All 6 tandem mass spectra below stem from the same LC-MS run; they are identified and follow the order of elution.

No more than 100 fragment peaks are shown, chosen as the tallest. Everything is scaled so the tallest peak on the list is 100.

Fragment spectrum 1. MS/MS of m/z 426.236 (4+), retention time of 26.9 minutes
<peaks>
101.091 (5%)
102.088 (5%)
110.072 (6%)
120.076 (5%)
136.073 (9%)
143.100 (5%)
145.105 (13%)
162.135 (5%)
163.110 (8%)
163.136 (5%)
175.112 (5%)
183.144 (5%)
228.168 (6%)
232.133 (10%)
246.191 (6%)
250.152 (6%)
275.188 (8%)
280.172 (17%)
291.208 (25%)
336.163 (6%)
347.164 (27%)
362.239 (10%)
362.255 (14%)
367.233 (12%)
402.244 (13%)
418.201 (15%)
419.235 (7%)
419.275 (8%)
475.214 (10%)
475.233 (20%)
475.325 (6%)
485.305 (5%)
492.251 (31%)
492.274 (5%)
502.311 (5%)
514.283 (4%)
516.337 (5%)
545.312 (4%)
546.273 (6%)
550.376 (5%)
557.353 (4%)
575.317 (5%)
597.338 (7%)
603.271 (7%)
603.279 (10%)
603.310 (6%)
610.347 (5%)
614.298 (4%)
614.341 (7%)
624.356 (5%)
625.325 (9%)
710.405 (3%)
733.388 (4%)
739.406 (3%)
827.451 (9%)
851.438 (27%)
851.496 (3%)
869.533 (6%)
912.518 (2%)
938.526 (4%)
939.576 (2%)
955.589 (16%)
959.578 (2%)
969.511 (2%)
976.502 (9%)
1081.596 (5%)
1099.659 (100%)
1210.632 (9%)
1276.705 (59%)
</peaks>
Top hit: (+144.10)-SDAGQPLREELAK(+144.10) (confidence 0.99)
Modifications: an iTRAQ 4-plex tag on the N-terminus and an iTRAQ 4-plex tag on K13; Molecular formula: C67[13C]6H124N20[15N]2O24; Precursor neutral mass: 1700.915 Da
Ion assignments: 291.21 -> y1, 362.26 -> y2, 475.33 -> y3, 1099.66 -> y8, 347.16 -> b2, 418.20 -> b3, 475.23 -> b4, 603.28 -> b5, 969.51 -> b8, 614.30 -> b10^2+, 625.33 -> internal-PLREE

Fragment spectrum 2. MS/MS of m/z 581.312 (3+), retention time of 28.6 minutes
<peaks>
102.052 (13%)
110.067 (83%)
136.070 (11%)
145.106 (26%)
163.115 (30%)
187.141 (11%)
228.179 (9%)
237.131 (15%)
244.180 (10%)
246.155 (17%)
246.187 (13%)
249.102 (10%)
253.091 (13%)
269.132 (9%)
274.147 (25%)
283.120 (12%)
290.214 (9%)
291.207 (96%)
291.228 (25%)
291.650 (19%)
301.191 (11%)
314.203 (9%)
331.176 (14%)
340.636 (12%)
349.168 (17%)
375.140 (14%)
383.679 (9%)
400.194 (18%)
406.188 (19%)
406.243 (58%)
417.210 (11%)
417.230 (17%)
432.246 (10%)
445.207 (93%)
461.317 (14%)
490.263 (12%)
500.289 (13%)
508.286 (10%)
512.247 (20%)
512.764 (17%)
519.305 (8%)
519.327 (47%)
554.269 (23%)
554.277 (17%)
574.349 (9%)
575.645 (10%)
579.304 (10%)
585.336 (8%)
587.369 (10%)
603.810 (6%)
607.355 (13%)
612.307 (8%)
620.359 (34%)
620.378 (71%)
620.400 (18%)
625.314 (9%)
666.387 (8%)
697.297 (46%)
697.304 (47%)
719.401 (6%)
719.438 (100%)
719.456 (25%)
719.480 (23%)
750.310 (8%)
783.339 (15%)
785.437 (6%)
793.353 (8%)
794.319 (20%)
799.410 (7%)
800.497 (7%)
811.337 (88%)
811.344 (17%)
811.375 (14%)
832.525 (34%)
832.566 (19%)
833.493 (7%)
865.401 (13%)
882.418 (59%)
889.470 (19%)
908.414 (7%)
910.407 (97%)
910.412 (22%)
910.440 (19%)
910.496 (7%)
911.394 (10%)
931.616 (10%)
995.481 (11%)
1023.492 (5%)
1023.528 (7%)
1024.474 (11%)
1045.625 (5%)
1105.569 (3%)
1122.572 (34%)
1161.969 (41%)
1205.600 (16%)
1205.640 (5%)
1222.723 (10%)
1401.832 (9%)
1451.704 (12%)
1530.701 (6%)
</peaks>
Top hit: (+144.10)-EGNHDNVIVTIDK(+144.10) (confidence 0.99)
Modifications: an iTRAQ 4-plex tag on the N-terminus and an iTRAQ 4-plex tag on K13; Molecular formula: C69[13C]6H124N20[15N]2O25; Precursor neutral mass: 1740.914 Da
Ion assignments: 406.24 -> y2, 519.33 -> y3, 620.38 -> y4, 719.44 -> y5, 832.53 -> y6, 1045.63 -> y8, 490.26 -> y12^3+, 274.15 -> b1, 331.18 -> b2, 697.30 -> b5, 811.34 -> b6, 910.41 -> b7, 1023.49 -> b8, 512.25 -> b8^2+, 1122.57 -> b9, 612.31 -> b10^2+, 1451.70 -> b12, 340.64 -> b5-NH3^2+, 794.32 -> b6-NH3, 1205.60 -> b10-H2O, 246.16 -> a1, 882.42 -> a7, 575.65 -> p-NH3^3+

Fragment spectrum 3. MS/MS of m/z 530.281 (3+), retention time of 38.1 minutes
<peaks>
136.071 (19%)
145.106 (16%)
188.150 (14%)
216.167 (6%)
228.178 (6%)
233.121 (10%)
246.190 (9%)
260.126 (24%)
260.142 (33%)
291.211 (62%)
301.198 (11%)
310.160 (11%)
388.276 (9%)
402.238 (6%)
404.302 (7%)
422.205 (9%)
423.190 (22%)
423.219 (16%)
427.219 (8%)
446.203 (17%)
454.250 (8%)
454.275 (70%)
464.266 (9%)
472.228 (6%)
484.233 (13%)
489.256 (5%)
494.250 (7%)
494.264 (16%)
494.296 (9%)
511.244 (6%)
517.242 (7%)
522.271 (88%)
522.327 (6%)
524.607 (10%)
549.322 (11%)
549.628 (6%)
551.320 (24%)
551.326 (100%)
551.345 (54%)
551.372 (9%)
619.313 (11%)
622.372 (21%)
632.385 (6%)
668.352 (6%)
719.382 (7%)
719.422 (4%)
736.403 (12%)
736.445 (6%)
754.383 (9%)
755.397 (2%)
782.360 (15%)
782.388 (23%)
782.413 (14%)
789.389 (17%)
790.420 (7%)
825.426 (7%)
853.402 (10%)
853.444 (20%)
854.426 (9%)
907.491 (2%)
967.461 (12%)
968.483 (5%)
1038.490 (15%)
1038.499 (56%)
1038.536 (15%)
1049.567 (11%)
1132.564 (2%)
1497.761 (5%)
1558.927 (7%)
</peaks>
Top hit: (+144.10)-DYVPYANAPYK(+144.10) (confidence 0.99)
Modifications: an iTRAQ 4-plex tag on the N-terminus and an iTRAQ 4-plex tag on K11; Molecular formula: C70[13C]6H109N15[15N]2O20; Precursor neutral mass: 1587.821 Da
Ion assignments: 291.21 -> y1, 454.28 -> y2, 551.33 -> y3, 622.37 -> y4, 736.40 -> y5, 423.19 -> b2, 522.27 -> b3, 619.31 -> b4, 782.39 -> b5, 853.40 -> b6, 967.46 -> b7, 1038.50 -> b8, 719.38 -> y5-NH3, 790.42 -> y6-NH3, 494.26 -> a3, 754.38 -> a5, 825.43 -> a6, 524.61 -> p-NH3^3+, 446.20 -> internal-PYAN, 517.24 -> internal-PYANA

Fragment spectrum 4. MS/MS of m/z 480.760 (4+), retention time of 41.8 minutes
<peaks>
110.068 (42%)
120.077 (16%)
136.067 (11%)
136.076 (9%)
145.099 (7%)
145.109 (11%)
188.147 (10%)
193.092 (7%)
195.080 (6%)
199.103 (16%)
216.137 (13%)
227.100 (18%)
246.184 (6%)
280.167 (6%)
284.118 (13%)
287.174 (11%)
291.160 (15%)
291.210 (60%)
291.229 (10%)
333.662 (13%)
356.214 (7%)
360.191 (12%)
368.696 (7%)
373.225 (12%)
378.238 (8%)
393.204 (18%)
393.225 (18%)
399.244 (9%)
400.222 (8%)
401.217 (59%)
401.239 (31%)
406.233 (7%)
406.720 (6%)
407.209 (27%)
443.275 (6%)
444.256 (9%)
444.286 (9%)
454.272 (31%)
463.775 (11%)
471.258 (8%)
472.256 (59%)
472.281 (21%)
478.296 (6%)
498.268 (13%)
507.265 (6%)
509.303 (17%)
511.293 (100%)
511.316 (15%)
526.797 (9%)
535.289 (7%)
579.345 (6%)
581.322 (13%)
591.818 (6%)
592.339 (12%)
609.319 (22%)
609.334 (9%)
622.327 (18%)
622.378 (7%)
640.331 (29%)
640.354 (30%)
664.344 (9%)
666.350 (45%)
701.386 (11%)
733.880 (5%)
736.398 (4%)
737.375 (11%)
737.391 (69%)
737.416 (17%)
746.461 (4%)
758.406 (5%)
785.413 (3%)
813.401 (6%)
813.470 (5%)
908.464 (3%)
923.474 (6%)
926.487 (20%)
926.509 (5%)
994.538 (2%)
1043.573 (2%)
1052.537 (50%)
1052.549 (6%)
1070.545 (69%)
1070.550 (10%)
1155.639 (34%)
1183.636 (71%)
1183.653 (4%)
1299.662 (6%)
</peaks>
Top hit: (+144.10)-AANAHGFISGLPEGYK(+144.10) (confidence 0.99)
Modifications: an iTRAQ 4-plex tag on the N-terminus and an iTRAQ 4-plex tag on K16; Molecular formula: C82[13C]6H134N22[15N]2O24; Precursor neutral mass: 1919.011 Da
Ion assignments: 291.21 -> y1, 454.27 -> y2, 511.29 -> y3, 640.33 -> y4, 737.39 -> y5, 994.54 -> y8, 401.22 -> b3, 472.26 -> b4, 609.32 -> b5, 666.35 -> b6, 813.40 -> b7, 407.21 -> b7^2+, 926.49 -> b8, 507.27 -> b9^2+, 1070.55 -> b10, 1183.64 -> b11, 733.88 -> b14^2+, 622.33 -> y4-H2O, 360.19 -> y5-H2O^2+, 908.46 -> b8-H2O, 498.27 -> b9-H2O^2+, 1052.54 -> b10-H2O, 188.15 -> a1, 373.23 -> a3, 581.32 -> a5, 785.41 -> a7, 1155.64 -> a11, 227.10 -> internal-PE, 110.07 -> H immonium, 136.08 -> Y immonium, 145.11 -> intact tag

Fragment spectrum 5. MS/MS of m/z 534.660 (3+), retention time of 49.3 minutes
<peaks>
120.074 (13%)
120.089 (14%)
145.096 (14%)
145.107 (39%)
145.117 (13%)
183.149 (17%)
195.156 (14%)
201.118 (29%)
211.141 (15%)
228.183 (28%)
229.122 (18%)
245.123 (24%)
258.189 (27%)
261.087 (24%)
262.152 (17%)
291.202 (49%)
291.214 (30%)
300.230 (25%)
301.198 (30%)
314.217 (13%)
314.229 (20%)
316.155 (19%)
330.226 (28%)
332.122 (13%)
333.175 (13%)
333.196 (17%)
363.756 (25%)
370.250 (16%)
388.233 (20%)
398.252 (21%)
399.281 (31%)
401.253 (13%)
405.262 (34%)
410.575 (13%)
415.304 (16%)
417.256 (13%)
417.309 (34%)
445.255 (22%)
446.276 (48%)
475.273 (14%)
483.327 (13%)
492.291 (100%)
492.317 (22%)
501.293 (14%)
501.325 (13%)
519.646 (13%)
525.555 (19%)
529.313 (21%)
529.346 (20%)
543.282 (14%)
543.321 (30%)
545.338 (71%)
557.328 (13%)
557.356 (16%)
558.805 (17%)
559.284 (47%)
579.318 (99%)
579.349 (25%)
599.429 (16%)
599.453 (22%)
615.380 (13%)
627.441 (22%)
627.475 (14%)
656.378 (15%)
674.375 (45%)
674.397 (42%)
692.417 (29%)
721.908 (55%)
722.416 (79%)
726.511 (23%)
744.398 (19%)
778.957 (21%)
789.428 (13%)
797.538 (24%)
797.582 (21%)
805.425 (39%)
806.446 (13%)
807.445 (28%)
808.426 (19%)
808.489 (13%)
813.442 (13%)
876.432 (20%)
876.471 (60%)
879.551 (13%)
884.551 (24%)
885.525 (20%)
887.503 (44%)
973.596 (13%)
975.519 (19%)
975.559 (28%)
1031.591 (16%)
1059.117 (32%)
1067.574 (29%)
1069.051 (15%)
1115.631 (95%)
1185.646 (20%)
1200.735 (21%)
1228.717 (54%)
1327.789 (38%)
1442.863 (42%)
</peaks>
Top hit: (+144.10)-K(+144.10)PIVAMEVLASR (confidence 0.99)
Modifications: an iTRAQ 4-plex tag on the N-terminus and an iTRAQ 4-plex tag on K1; Molecular formula: C66[13C]6H128N18[15N]2O18S; Precursor neutral mass: 1600.958 Da
Ion assignments: 262.15 -> y2, 446.28 -> y4, 545.34 -> y5, 674.38 -> y6, 805.43 -> y7, 876.47 -> y8, 975.52 -> y9, 1185.65 -> y11, 417.31 -> b1, 627.44 -> b3, 314.23 -> b3^2+, 726.51 -> b4, 363.76 -> b4^2+, 797.54 -> b5, 399.28 -> b5^2+, 529.31 -> b7^2+, 245.12 -> y2-NH3, 656.38 -> y6-H2O, 599.45 -> a3

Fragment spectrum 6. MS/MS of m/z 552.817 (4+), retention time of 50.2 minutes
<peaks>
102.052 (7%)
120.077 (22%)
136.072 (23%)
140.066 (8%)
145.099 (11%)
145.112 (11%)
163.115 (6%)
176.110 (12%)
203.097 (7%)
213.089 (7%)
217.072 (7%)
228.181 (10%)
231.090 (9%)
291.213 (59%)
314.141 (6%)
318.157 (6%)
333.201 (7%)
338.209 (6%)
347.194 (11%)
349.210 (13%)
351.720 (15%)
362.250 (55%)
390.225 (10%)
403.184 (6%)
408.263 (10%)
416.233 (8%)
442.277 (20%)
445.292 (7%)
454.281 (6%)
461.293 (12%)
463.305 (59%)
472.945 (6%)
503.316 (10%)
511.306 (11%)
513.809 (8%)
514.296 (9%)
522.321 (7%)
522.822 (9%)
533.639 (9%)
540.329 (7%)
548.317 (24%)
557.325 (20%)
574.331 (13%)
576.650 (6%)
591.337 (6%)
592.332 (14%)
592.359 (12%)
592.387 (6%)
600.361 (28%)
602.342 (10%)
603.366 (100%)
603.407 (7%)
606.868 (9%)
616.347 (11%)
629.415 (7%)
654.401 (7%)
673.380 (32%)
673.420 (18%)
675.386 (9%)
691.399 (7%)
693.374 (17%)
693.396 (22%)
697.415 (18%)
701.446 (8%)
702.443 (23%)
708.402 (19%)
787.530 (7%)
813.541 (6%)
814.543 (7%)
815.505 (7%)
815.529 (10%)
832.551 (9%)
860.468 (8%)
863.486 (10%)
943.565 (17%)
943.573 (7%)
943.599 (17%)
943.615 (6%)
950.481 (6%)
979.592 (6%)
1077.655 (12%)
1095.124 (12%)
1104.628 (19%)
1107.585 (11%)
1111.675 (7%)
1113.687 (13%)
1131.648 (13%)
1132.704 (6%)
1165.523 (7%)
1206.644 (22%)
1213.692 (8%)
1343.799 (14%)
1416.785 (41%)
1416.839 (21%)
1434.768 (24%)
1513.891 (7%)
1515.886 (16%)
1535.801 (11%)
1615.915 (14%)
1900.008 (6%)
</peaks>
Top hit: (+144.10)-AK(+144.10)DVLQTSVDAVTETAK(+144.10) (confidence 0.99)
Modifications: an iTRAQ 4-plex tag on the N-terminus, an iTRAQ 4-plex tag on K2 and an iTRAQ 4-plex tag on K17; Molecular formula: C87[13C]9H166N23[15N]3O32; Precursor neutral mass: 2207.239 Da
Ion assignments: 291.21 -> y1, 362.25 -> y2, 463.31 -> y3, 592.33 -> y4, 693.40 -> y5, 347.19 -> y5^2+, 863.49 -> y7, 603.37 -> b3, 702.44 -> b4, 351.72 -> b4^2+, 815.53 -> b5, 408.26 -> b5^2+, 943.57 -> b6, 522.82 -> b7^2+, 1131.65 -> b8, 673.38 -> b10^2+, 1416.79 -> b11, 1515.89 -> b12, 445.29 -> y3-H2O, 574.33 -> y4-H2O, 675.39 -> y5-H2O, 513.81 -> b7-H2O^2+, 514.30 -> b7-NH3^2+, 557.33 -> b8-H2O^2+, 1213.69 -> b9-NH3, 606.87 -> b9-H2O^2+, 1900.01 -> b16-H2O, 548.32 -> p-H2O^4+

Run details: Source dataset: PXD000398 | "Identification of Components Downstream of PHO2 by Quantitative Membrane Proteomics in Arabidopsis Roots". The biological source of the sample is Arabidopsis thaliana. Protease used: trypsin. Spectrometer: TripleTOF 5600.